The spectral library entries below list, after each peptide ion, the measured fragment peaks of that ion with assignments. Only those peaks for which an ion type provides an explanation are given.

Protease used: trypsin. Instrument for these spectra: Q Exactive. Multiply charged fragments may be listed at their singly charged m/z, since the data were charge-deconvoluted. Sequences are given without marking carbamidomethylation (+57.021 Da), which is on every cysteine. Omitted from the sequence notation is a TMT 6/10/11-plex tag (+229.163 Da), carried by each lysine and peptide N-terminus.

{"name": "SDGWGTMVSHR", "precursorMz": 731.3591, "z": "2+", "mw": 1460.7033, "peak_list": [[157.11,406,"y(1)-H2O"],[158.09,1543,"y(1)-NH3"],[175.12,7275,"y(1)"],[230.17,10000,"tag ion"],[289.21,920,"a(1)"],[295.15,787,"y(2)-NH3"],[312.18,1061,"y(2)"],[317.20,1151,"b(1)"],[382.18,695,"y(3)-NH3"],[399.21,640,"y(3)"],[432.23,4641,"b(2)"],[489.25,950,"b(3)"],[498.28,194,"y(4)"],[629.32,344,"y(5)"],[647.34,1262,"a(4)"],[675.33,977,"b(4)"],[787.39,938,"y(7)"],[805.40,277,"a(6)"],[815.38,498,"b(6)-H2O"],[833.40,2693,"b(6)"],[964.44,798,"b(7)"],[1063.51,915,"b(8)"]]}
Assignment confidence: 99%

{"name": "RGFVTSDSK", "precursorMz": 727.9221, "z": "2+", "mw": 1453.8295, "peak_list": [[230.17,5693,"tag ion"],[376.28,729,"y(1)"],[386.27,1092,"b(1)"],[426.27,238,"b(2)-NH3"],[463.31,4043,"y(2)"],[496.77,249,"b(7)++"],[562.37,197,"a(3)"],[573.33,677,"b(3)-NH3"],[578.33,255,"y(3)"],[665.37,354,"y(4)"],[672.40,492,"b(4)-NH3"],[718.92,537,"prec-H2O++"],[766.41,682,"y(5)"],[773.45,342,"b(5)-NH3"],[865.48,248,"y(6)"],[974.52,207,"b(7)-H2O"],[975.51,1298,"b(7)-NH3"],[992.54,3757,"b(7)"],[1051.55,382,"y(8)-H2O"],[1069.57,1039,"y(8)"],[1079.57,233,"b(8)"],[1454.83,10000,"prec"]]}
Assignment confidence: 99%

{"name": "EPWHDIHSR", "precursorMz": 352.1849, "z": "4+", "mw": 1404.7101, "peak_list": [[157.11,145,"y(1)-H2O"],[158.09,668,"y(1)-NH3"],[159.09,3579,"immonium W"],[175.12,2615,"y(1)"],[191.10,315,"y(3)-H2O++"],[200.11,1444,"y(3)++"],[230.17,10000,"tag ion"],[244.14,272,"y(2)-H2O"],[245.12,372,"y(2)-NH3"],[262.15,2805,"y(2)"],[331.22,2571,"a(1)"],[359.21,6104,"b(1)"],[366.18,773,"HDI internal"],[382.18,375,"y(3)-NH3"],[399.21,1921,"y(3)"],[456.27,1682,"b(2)"],[494.28,190,"y(4)-H2O"],[512.29,2089,"y(4)"],[536.22,119,"PWHD internal"],[609.31,246,"y(5)-H2O"],[610.29,253,"y(5)-NH3"],[614.35,1722,"a(3)"],[627.32,2485,"y(5)"],[642.35,909,"b(3)"],[746.37,165,"y(6)-H2O"],[764.38,1371,"y(6)"],[894.43,674,"b(5)"],[933.43,174,"y(7)-NH3"]]}
Assignment confidence: 99%

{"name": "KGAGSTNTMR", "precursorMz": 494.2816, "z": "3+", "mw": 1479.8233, "peak_list": [[157.11,362,"y(1)-H2O"],[158.09,2030,"y(1)-NH3"],[175.12,7521,"y(1)"],[216.10,600,"AGS internal"],[230.17,6748,"tag ion"],[289.13,1110,"y(2)-NH3"],[294.22,398,"b(1)++"],[306.16,521,"y(2)"],[407.21,568,"y(3)"],[421.27,310,"b(5)-H2O++"],[471.79,773,"b(6)-H2O++"],[504.22,483,"y(4)-NH3"],[521.25,576,"y(4)"],[528.81,642,"b(7)-H2O++"],[559.43,2128,"a(1)"],[622.30,362,"y(5)"],[644.45,830,"b(2)"],[709.33,202,"y(6)"],[715.49,966,"b(3)"],[766.35,1193,"y(7)"],[772.51,943,"b(4)"],[831.54,2227,"a(5)"],[837.39,360,"y(8)"],[859.54,2616,"b(5)"],[894.41,3606,"y(9)"],[932.59,2112,"a(6)"],[960.59,3076,"b(6)"],[1046.64,1833,"a(7)"],[1074.63,10000,"b(7)"],[1147.68,2932,"a(8)"],[1157.67,1765,"b(8)-H2O"],[1175.68,1796,"b(8)"],[1480.83,9012,"prec"]]}
Assignment confidence: 99%

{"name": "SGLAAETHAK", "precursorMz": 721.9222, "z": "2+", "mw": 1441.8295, "peak_list": [[230.17,10000,"tag ion"],[317.20,308,"b(1)"],[374.22,1092,"b(2)"],[376.28,5738,"y(1)"],[447.31,1953,"y(2)"],[459.31,744,"a(3)"],[487.31,1622,"b(3)"],[530.35,321,"a(4)"],[558.35,1256,"b(4)"],[584.37,1205,"y(3)"],[629.38,803,"b(5)"],[685.42,766,"y(4)"],[758.42,900,"b(6)"],[814.46,359,"y(5)"],[841.46,364,"b(7)-H2O"],[859.47,493,"b(7)"],[860.47,521,"b(7) M+1"],[885.50,711,"y(6)"]]}
Assignment confidence: 99%

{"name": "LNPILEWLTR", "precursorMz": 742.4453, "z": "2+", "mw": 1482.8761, "peak_list": [[158.09,748,"y(1)-NH3"],[159.09,3806,"immonium W"],[175.12,3252,"y(1)"],[183.15,956,"PI-CO internal"],[211.14,654,"PI internal"],[212.10,363,"NP internal"],[215.14,456,"LT internal"],[230.17,10000,"tag ion"],[243.13,360,"LE internal"],[259.14,867,"y(2)-NH3"],[272.18,360,"WL-CO internal"],[276.17,510,"y(2)"],[300.17,311,"WL internal"],[315.26,2876,"a(1)"],[316.13,237,"EW internal"],[324.23,419,"PIL internal"],[325.19,754,"NPI internal"],[343.25,3755,"b(1)"],[372.22,345,"y(3)-NH3"],[389.25,349,"y(3)"],[429.21,395,"LEW internal"],[429.30,1081,"a(2)"],[438.27,274,"NPIL internal"],[453.27,905,"PILE internal"],[457.30,4836,"b(2)"],[554.35,831,"b(3)"],[558.30,345,"y(4)-NH3"],[575.33,2979,"y(4)"],[639.35,298,"PILEW internal"],[639.44,1422,"a(4)"],[667.43,2664,"b(4)"],[704.37,464,"y(5)"],[733.44,184,"prec-H2O++"],[752.43,229,"PILEWL internal"],[752.52,301,"a(5)"],[780.52,1653,"b(5)"],[817.46,973,"y(6)"],[881.56,358,"a(6)"],[909.56,3604,"b(6)"],[930.54,374,"y(7)"],[1010.57,185,"y(8)-NH3"],[1027.59,3367,"y(8)"],[1067.65,208,"a(7)"],[1095.64,458,"b(7)"],[1124.61,411,"y(9)-NH3"],[1141.64,2241,"y(9)"],[1483.88,4517,"prec"]]}
Assignment confidence: 99%